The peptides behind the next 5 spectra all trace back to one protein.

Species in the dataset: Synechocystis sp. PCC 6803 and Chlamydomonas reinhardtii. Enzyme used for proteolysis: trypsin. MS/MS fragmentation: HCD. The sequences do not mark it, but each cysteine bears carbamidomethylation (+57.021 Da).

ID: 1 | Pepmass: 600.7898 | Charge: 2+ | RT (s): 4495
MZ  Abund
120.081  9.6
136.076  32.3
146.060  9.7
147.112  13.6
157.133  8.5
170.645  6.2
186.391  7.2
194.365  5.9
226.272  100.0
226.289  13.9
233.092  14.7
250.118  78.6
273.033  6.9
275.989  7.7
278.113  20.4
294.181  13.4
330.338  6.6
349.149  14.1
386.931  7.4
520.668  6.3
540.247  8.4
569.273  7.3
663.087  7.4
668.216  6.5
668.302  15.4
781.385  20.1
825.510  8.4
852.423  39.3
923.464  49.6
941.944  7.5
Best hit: NYAALQMDFK (99%)
Identified fragments: [(250.118, "a2"), (923.464, "y8"), (852.423, "y7"), (136.076, "imm. Y"), (278.113, "b2"), (781.385, "y6"), (668.302, "y5"), (349.149, "b3"), (147.112, "y1"), (294.181, "y2"), (120.081, "imm. F"), (540.247, "y4")]

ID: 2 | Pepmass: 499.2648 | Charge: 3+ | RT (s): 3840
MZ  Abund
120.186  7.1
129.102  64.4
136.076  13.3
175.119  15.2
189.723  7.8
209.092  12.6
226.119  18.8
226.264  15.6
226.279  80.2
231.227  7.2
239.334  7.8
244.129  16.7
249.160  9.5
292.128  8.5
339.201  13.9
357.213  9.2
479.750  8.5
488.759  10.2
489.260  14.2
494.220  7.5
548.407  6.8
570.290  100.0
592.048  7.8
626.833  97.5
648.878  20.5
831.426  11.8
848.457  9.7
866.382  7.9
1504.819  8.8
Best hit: DKLYQFSWRPR (99%)
Identified fragments: [(570.290, "y8++"), (626.833, "y9++"), (226.119, "b2-H2O"), (244.129, "b2"), (175.119, "y1"), (339.201, "b3-H2O"), (136.076, "imm. Y"), (831.426, "y6-NH3"), (488.759, "y7++"), (848.457, "y6"), (357.213, "b3"), (292.128, "int(YQ)"), (479.750, "y7-H2O++")]

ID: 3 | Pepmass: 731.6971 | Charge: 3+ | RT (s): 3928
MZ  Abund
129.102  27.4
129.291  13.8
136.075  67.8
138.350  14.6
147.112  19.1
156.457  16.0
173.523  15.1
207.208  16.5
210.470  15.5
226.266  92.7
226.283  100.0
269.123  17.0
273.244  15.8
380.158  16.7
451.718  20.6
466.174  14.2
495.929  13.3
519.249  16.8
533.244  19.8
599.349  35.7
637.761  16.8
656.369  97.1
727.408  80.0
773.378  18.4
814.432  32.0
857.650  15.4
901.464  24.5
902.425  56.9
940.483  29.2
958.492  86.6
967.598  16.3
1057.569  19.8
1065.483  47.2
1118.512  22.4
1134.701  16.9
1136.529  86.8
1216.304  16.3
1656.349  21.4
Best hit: KFEGPVDEYAVGSSAGPNGALK (99%)
Identified fragments: [(656.369, "y7"), (1136.529, "b10"), (958.492, "y11"), (727.408, "y8"), (136.075, "imm. Y"), (902.425, "b8"), (1065.483, "b9"), (599.349, "y6"), (814.432, "y9"), (940.483, "y11-H2O"), (129.102, "y1-H2O"), (901.464, "y10"), (1118.512, "b10-H2O"), (451.718, "b8++"), (533.244, "b9++"), (1057.569, "y12"), (147.112, "y1"), (773.378, "b7"), (269.123, "int(GPN)")]

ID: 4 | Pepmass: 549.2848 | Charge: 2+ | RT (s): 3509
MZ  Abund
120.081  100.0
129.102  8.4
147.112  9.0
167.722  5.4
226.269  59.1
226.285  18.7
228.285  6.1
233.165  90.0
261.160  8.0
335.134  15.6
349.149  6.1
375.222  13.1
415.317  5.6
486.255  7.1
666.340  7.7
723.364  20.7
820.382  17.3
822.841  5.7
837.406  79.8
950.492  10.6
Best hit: FINGYQLDK (99%)
Identified fragments: [(120.081, "imm. F"), (233.165, "a2"), (837.406, "y7"), (723.364, "y6"), (820.382, "y7-NH3"), (335.134, "int(NGY)"), (375.222, "y3"), (950.492, "y8"), (147.112, "y1"), (129.102, "y1-H2O"), (261.160, "b2"), (666.340, "y5"), (486.255, "y4-NH3"), (349.149, "int(GYQ)")]

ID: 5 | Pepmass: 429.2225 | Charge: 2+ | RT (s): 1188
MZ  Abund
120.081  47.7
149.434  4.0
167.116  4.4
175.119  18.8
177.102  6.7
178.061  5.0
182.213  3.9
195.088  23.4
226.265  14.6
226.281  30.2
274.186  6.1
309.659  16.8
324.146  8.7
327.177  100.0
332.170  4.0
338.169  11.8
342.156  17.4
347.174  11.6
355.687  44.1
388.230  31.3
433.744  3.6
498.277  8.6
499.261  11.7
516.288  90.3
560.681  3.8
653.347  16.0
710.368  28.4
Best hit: FGHQNVR (99%)
Identified fragments: [(327.177, "y5++"), (516.288, "y4"), (120.081, "imm. F"), (355.687, "y6++"), (388.230, "y3"), (710.368, "y6"), (195.088, "int(GH)"), (175.119, "y1"), (342.156, "b3"), (653.347, "y5"), (499.261, "y4-NH3"), (347.174, "y6-NH3++"), (324.146, "b3-H2O"), (498.277, "y4-H2O"), (177.102, "a2"), (274.186, "y2")]

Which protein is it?
Eukaryotic translation initiation factor 3 subunit B (CHLRE_03g190100v5, A8IRV6, Chlamydomonas reinhardtii).

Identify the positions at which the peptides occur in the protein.
FINGYQLDK (135-143), FGHQNVR (257-263), KFEGPVDEYAVGSSAGPNGALK (306-327), DKLYQFSWRPR (606-616), NYAALQMDFK (675-684).

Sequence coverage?
Residues covered: 59; residues in the protein: 718; coverage: 8%.